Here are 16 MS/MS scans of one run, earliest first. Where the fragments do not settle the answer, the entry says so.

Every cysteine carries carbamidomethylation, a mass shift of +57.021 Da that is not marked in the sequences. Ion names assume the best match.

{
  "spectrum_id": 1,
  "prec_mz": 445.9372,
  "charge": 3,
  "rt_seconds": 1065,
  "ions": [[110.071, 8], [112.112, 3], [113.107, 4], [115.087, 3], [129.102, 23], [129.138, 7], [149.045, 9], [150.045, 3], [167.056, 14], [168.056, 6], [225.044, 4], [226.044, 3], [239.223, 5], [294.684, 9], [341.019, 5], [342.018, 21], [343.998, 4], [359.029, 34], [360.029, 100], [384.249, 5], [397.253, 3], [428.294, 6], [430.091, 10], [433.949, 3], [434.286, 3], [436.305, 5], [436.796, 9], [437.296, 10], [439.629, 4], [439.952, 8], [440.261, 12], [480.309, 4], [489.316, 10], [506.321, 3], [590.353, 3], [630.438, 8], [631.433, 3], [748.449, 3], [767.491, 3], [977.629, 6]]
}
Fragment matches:
- y4^2, 294.684
- y9^2, 590.353
- b4, 506.321
- b6, 748.449
- precursor-NH3^3, 440.261
- imm. H, 110.071
Candidate: RVLHLEKRER (0.90)

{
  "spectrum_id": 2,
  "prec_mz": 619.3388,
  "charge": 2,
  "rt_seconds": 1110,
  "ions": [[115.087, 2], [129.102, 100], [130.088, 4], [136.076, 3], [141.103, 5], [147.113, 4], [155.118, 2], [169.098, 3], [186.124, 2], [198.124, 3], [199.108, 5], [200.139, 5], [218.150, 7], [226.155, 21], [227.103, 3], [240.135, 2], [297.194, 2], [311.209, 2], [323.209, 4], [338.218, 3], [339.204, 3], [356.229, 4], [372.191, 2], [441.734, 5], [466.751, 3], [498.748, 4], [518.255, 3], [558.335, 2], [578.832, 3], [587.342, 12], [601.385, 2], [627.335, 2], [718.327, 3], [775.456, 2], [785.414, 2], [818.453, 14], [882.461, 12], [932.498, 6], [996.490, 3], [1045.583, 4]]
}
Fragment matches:
- y7, 882.461
- y7^2, 441.734
- y8, 996.490
- y8^2, 498.748
- b3, 356.229
- y5-CH4SO, 558.335
- y7-CH4SO, 818.453
- y8-CH4SO, 932.498
- y8-CH4SO^2, 466.751
- y9-CH4SO, 1045.583
- b3-H2O, 338.218
- b3-NH3, 339.204
- precursor-CH4SO^2, 587.342
- imm. Y, 136.076
Candidate: KLNPYAKTM(ox)R (0.60)

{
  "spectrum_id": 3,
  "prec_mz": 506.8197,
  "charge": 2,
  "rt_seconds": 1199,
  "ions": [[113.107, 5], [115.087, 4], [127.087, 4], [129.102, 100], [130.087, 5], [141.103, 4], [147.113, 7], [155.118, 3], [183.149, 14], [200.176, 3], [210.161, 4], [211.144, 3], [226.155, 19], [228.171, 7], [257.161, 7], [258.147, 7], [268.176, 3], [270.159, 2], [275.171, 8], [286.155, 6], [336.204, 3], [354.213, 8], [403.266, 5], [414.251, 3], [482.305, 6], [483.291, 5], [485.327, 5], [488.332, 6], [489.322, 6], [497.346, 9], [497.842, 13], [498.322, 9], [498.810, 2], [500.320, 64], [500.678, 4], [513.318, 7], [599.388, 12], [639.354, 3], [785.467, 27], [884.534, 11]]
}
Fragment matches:
- y1, 147.113
- y2, 275.171
- y3, 403.266
- y4, 500.320
- y5, 599.388
- y6, 785.467
- y7, 884.534
- b2, 228.171
- b3, 414.251
- b4, 513.318
- b4^2, 257.161
- y1-H2O, 129.102
- y1-NH3, 130.087
- y2-NH3, 258.147
- y4-H2O, 482.305
- y4-NH3, 483.291
- b2-H2O, 210.161
- b2-NH3, 211.144
- a2, 200.176
- a4, 485.327
- PK internal, 226.155
- VW internal, 286.155
- PKQ internal, 354.213
Candidate: KVWVPKQK (0.99)

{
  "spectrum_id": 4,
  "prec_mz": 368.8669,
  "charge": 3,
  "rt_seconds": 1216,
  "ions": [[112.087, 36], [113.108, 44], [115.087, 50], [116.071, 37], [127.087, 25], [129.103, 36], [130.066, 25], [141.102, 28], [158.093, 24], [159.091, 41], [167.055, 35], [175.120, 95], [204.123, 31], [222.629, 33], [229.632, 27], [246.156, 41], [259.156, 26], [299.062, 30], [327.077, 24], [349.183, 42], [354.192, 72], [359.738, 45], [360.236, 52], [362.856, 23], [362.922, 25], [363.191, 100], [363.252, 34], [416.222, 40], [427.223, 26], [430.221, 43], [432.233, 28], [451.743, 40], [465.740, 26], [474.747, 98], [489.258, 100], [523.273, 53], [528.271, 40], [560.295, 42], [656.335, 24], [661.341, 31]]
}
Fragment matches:
- y1, 175.120
- y2, 246.156
- y3, 432.233
- y4, 489.258
- y5, 560.295
- y6, 661.341
- y8^2, 474.747
- b3^2, 222.629
- b7^2, 430.221
- b8^2, 465.740
- y1-NH3, 158.093
- b3-NH3, 427.223
- b4-NH3, 528.271
- b6-NH3, 656.335
- precursor-NH3^3, 363.191
- imm. R-NH3, 112.087
- imm. W, 159.091
Candidate: RMRTAGWAR (0.99)

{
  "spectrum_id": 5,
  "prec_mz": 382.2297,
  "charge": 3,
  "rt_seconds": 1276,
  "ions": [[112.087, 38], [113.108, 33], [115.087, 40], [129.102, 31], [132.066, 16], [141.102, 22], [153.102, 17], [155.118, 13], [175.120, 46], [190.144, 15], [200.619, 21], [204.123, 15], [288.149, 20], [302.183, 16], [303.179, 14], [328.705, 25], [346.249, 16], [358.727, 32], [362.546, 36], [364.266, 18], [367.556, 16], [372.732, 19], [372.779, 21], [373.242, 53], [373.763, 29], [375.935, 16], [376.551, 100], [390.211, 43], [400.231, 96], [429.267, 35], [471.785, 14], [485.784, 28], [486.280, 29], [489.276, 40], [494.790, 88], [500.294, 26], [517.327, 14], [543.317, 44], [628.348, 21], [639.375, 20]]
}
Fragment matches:
- y1, 175.120
- y3, 390.211
- y4, 489.276
- y6^2, 372.732
- y7^2, 429.267
- y8^2, 494.790
- b2, 288.149
- b4, 500.294
- b5^2, 328.705
- b8^2, 485.784
- y5-NH3, 628.348
- y8-NH3^2, 486.280
- b5-NH3, 639.375
- a3, 373.242
- precursor-NH3^3, 376.551
- imm. R-NH3, 112.087
Candidate: RMIVRVTNR (0.99)

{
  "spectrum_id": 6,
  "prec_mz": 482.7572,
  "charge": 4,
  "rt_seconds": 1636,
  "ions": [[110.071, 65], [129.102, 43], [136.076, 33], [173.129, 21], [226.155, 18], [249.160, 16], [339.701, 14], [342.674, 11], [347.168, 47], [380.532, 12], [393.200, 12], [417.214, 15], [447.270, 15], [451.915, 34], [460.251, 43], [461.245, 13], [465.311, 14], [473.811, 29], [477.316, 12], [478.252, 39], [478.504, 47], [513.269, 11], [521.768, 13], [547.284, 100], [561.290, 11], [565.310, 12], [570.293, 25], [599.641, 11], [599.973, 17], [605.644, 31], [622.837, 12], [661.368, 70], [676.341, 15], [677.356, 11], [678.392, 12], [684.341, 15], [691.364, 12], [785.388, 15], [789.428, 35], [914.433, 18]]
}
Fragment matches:
- y3, 347.168
- y4, 460.251
- y5, 547.284
- y6, 684.341
- y6^2, 342.674
- y7, 785.388
- y7^2, 393.200
- y8, 914.433
- y9^2, 521.768
- y10^2, 570.293
- y10^3, 380.532
- y15^3, 605.644
- b5, 661.368
- b6, 789.428
- b10^2, 622.837
- b11^2, 691.364
- b11^3, 461.245
- y10-H2O^2, 561.290
- a2, 249.160
- precursor-H2O^4, 478.252
- precursor-NH3^4, 478.504
- PK internal, 226.155
- imm. H, 110.071
- imm. Y, 136.076
Candidate: LYRIDQPKETHSIGRD (0.99)

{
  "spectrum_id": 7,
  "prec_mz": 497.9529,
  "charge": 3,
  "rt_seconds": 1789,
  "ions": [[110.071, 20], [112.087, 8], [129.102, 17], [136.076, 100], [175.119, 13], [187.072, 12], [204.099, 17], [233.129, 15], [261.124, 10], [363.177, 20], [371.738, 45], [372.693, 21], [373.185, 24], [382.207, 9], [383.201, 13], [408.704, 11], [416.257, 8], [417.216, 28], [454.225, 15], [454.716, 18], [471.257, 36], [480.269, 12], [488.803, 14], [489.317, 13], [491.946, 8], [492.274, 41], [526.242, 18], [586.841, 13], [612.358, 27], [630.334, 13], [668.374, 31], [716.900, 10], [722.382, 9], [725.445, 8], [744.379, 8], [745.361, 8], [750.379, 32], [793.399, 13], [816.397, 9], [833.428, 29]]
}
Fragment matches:
- y1, 175.119
- y6^2, 371.738
- y10^2, 586.841
- y11^2, 668.374
- b6, 750.379
- y5-NH3, 612.358
- y6-NH3, 725.445
- a6, 722.382
- precursor-H2O^3, 491.946
- precursor-NH3^3, 492.274
- imm. R-NH3, 112.087
- imm. Y, 136.076
Candidate: RYISTELGIRQR (0.90)
Likely co-fragmented peptide: YPQHPGLNA [z=2] - y2 204.099, b2 261.124, y5 471.257, b4 526.242, b7 793.399, y8 833.428

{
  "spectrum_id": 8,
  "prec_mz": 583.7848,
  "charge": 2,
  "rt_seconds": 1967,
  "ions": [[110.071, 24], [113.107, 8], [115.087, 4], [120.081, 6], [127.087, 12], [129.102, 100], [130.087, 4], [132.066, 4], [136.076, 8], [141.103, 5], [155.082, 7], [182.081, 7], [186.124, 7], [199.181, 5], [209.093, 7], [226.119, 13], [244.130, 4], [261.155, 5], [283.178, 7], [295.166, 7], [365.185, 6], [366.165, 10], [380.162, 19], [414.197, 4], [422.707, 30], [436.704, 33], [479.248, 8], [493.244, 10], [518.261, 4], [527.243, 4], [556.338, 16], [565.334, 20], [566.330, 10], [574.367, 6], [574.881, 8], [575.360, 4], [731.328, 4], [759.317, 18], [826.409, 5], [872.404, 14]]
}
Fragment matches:
- y1, 182.081
- y2, 295.166
- b2, 155.082
- b7, 759.317
- b7^2, 380.162
- b8, 872.404
- b8^2, 436.704
- b9^2, 493.244
- a2, 127.087
- a7, 731.328
- imm. H, 110.071
- imm. Y, 136.076
Candidate: GPQDHSHLLY (0.90)

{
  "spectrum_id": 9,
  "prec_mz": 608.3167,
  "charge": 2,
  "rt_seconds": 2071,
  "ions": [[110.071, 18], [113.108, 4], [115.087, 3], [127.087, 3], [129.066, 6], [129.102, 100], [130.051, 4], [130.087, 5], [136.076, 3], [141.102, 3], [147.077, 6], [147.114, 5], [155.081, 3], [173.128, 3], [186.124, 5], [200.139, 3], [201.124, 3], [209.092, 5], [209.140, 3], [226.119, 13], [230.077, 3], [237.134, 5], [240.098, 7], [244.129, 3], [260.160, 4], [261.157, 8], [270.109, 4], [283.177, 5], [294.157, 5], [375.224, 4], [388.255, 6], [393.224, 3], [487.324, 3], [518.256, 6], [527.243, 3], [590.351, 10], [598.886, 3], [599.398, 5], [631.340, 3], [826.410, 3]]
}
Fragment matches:
- y1, 147.077
- y2, 260.160
- y3, 388.255
- y4, 487.324
- y1-H2O, 129.066
- y1-NH3, 130.051
- b2-H2O, 240.098
Candidate: EQEENVVKIQ (0.90)

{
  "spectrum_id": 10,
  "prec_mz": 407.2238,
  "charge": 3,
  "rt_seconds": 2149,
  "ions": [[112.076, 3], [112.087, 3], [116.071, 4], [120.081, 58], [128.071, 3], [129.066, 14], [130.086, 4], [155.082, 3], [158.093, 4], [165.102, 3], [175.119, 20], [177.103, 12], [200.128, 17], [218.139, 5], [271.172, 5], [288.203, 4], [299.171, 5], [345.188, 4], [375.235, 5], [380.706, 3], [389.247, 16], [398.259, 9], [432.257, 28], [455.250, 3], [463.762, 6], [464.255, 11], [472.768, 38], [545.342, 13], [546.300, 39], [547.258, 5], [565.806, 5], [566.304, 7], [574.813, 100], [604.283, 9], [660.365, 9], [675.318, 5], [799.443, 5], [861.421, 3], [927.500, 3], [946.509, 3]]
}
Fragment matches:
- y1, 175.119
- y2, 288.203
- y3, 375.235
- y4, 432.257
- y5, 545.342
- y6, 660.365
- y8^2, 472.768
- y9^2, 546.300
- y10^2, 574.813
- b2, 129.066
- b6, 675.318
- y1-NH3, 158.093
- y7-NH3, 799.443
- y8-NH3, 927.500
- y8-H2O^2, 463.762
- y8-NH3^2, 464.255
- y10-H2O^2, 565.806
- y10-NH3^2, 566.304
- imm. R-NH3, 112.087
- imm. F, 120.081
Candidate: AGFQRDLGSLR (0.99)

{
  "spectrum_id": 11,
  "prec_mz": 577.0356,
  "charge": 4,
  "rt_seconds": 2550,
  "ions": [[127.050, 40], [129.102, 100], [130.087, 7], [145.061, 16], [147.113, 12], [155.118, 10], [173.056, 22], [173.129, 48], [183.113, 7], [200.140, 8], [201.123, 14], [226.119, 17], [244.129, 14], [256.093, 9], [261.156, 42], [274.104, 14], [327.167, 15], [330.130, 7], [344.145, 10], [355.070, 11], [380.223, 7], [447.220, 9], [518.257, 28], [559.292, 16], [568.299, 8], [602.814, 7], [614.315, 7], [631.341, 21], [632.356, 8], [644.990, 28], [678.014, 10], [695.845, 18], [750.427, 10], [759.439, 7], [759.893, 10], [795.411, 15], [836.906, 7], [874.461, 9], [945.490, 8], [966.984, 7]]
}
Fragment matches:
- y1, 147.113
- y2, 261.156
- y4^2, 244.129
- y12^2, 695.845
- y1-H2O, 129.102
- y1-NH3, 130.087
- b4-NH3, 327.167
Candidate: KSGAWGAQEAEM(ox)KVLESPENK (0.60)

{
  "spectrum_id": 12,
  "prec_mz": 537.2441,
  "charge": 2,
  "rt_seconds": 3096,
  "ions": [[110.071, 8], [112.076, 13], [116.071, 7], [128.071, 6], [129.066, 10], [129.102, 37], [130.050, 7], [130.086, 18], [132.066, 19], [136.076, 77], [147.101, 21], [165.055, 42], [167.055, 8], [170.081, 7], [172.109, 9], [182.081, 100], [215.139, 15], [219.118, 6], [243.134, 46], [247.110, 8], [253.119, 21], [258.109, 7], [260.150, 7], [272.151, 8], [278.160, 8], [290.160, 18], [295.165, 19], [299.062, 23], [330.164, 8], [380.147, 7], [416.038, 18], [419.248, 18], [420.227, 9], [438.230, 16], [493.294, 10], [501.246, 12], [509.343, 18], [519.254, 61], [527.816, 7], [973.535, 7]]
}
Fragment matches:
- y1, 182.081
- y2, 253.119
- b3, 380.147
- AEG internal, 258.109
- SEL internal, 330.164
- imm. Y, 136.076
Candidate: YSELAEGAAY (0.90)

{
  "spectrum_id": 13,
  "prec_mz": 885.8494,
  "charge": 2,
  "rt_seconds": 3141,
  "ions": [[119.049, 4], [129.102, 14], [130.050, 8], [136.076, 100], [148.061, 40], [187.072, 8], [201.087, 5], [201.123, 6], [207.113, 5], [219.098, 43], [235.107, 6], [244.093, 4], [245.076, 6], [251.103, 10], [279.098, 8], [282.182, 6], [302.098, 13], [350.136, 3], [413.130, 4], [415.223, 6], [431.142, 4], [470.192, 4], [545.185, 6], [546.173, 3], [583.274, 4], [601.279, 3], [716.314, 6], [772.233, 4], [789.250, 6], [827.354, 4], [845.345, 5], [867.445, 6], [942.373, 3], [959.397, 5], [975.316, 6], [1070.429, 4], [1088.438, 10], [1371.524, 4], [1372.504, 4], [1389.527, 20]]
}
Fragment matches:
- y1, 148.061
- y2, 219.098
- b2, 201.123
- b4, 415.223
- b6, 601.279
- b7, 716.314
- b8, 845.345
- b9, 959.397
- b10, 1088.438
- b13, 1389.527
- y1-H2O, 130.050
- y2-H2O, 201.087
- b3-H2O, 282.182
- b6-H2O, 583.274
- b8-H2O, 827.354
- b9-NH3, 942.373
- b10-H2O, 1070.429
- b13-H2O, 1371.524
- b13-NH3, 1372.504
- GE internal, 187.072
- YA-CO internal, 207.113
- YA internal, 235.107
- EN internal, 244.093
- ED internal, 245.076
- DY-CO internal, 251.103
- DY internal, 279.098
- DGE internal, 302.098
- DYA internal, 350.136
- GEDE internal, 431.142
- imm. Y, 136.076
Candidate: LSVDGEDENEGEDYAE (0.99)

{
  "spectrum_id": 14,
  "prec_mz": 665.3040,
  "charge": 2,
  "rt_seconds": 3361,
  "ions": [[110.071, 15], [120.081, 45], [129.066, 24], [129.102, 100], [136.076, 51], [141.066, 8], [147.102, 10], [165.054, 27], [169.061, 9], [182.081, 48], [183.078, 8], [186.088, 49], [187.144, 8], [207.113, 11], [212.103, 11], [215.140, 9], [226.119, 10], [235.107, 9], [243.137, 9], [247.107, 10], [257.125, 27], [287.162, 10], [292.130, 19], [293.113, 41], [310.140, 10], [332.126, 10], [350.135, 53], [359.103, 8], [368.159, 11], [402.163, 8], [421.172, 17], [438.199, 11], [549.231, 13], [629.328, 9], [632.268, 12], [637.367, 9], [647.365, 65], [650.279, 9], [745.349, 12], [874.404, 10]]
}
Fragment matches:
- y1, 182.081
- y2, 310.140
- y4, 438.199
- b2, 235.107
- b3, 350.135
- b4, 421.172
- b5, 549.231
- b6, 650.279
- y2-H2O, 292.130
- y2-NH3, 293.113
- b3-H2O, 332.126
- b6-H2O, 632.268
- b7-H2O, 745.349
- a2, 207.113
- AG internal, 129.066
- GQ internal, 186.088
- TI-CO internal, 187.144
- TI internal, 215.140
- IE internal, 243.137
- AGQ internal, 257.125
- SDAQ internal, 402.163
- imm. F, 120.081
- imm. Y, 136.076
Candidate: FSDAQTIEAGQY (0.99)

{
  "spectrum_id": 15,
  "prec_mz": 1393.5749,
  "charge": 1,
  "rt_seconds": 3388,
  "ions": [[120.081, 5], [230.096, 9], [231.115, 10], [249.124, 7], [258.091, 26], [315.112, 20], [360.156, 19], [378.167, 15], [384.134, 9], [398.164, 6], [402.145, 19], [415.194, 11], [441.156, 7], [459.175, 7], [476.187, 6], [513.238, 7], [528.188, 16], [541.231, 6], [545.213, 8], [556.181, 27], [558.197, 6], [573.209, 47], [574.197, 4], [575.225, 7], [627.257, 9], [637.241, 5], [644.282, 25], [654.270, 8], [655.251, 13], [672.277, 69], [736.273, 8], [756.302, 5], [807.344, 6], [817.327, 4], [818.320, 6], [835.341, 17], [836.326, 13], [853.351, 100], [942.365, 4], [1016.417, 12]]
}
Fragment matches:
- y7, 756.302
- y8, 853.351
- y9, 1016.417
- b2, 249.124
- b3, 378.167
- b4, 541.231
- b8, 942.365
- y8-H2O, 835.341
- y8-NH3, 836.326
- a4, 513.238
- PCG internal, 315.112
- PCGS internal, 402.145
- PCGSGN internal, 573.209
- imm. F, 120.081
Candidate: FTEYPCGSGNVY (0.90)

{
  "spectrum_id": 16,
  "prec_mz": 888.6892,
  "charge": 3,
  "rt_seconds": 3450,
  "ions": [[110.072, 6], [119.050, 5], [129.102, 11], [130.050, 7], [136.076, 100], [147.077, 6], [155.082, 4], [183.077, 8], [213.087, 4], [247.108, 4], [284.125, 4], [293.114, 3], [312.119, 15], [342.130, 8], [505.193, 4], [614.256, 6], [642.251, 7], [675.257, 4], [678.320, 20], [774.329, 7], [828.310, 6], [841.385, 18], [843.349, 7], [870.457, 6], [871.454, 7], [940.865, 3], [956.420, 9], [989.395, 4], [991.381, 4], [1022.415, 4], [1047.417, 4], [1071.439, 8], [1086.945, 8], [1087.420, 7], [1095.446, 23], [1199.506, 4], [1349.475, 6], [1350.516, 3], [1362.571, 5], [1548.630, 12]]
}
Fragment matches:
- y1, 147.077
- y5, 678.320
- y6, 841.385
- y7, 956.420
- y8, 1071.439
- y9, 1199.506
- y10, 1362.571
- y12, 1548.630
- y13^2, 843.349
- y15^2, 989.395
- y17^2, 1095.446
- b2, 183.077
- b3, 312.119
- y1-NH3, 130.050
- y2-NH3, 293.114
- a2, 155.082
- a3, 284.125
- PD internal, 213.087
- PDE internal, 342.130
- EYPD internal, 505.193
- PDEYH internal, 642.251
- imm. H, 110.072
- imm. Y, 136.076
Candidate: (pyro)-QAEYPDEYHGEYQDDYPRDYQ (0.99)

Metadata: Derived from Homo sapiens. The study asks how the H3K27M histone mutation shapes HLA class I peptide presentation in paediatric diffuse midline glioma. Patient-derived H3K27M-mutant cell lines and isogenic lines with the mutant allele knocked out were profiled by immunopeptidomics, basal and after IFN-gamma stimulation. This subset holds the untreated BT245 parental and knockout samples, each as two acetonitrile fraction pools. Cell pellets lysed in CHAPS buffer; HLA-I complexes immunoprecipitated with W6/32 on magnetic protein A beads; acid elution, C18 cleanup, stepwise acetonitrile fractions pooled into three pools; nanoLC C18 90-min gradient, Orbitrap Exploris 480 DDA, HCD. The sample: strain: BT245; material: cells; genotype: H3K27M knockout (mutant H3F3A allele disrupted); health: diffuse midline glioma, H3K27-altered; treatment: untreated; medium: tumour stem medium; extract: HLA class I immunoprecipitation (W6/32). Undigested sample; no protease applied. Instrument and fragmentation method: Orbitrap Exploris 480, HCD.